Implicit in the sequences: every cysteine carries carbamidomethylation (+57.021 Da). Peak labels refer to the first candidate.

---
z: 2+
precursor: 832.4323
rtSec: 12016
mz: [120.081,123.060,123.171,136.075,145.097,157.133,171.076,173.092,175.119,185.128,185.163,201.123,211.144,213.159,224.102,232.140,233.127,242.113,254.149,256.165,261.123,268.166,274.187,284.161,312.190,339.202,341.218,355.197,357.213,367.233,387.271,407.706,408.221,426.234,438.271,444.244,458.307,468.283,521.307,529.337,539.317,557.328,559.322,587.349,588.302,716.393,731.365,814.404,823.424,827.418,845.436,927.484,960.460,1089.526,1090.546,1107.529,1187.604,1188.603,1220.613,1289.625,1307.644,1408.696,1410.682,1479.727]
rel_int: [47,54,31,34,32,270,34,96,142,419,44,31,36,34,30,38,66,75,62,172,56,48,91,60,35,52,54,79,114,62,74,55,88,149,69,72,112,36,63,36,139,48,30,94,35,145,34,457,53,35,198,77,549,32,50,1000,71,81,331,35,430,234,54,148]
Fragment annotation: 1107.529 y9, 960.460 y8, 1307.644 y11, 185.128 b2, 1220.613 y10, 157.133 a2, 1408.696 y12, 845.436 y7, 256.165 b3, 426.234 b5-H2O, 1479.727 y13, 716.393 y6, 175.119 y1, 539.317 b6-H2O, 357.213 b4, 458.307 y4, 173.092 internal-AT, 587.349 y5, 274.187 y2, 387.271 y3, 444.244 b5, 823.424 p-H2O++, 339.202 b4-H2O, 557.328 b6, 120.081 imm F, 185.163 internal-LV-CO, 529.337 a6, 827.418 y7-H2O, 1289.625 y11-H2O, 731.365 y13-H2O++, 213.159 internal-LV, 1089.526 y9-H2O, 145.097 internal-AT-CO, 201.123 internal-SL
Possible peptides:
1. ALATSLFDEEEALVR (0.99)
PTMs: none; Explained intensity: 73%; Backbone bonds with an ion: 13 of 14; Precursor neutral mass: 1662.850 Da; Order taken from the database: A1-L2

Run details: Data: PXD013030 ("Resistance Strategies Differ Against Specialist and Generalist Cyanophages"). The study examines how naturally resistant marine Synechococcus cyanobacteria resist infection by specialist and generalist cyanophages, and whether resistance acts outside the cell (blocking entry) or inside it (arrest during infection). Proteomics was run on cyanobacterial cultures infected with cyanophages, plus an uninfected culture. Conditions of this sample: organism: Synechococcus; treatment: uninfected. Protease used: trypsin. Instrument: Q Exactive, HCD.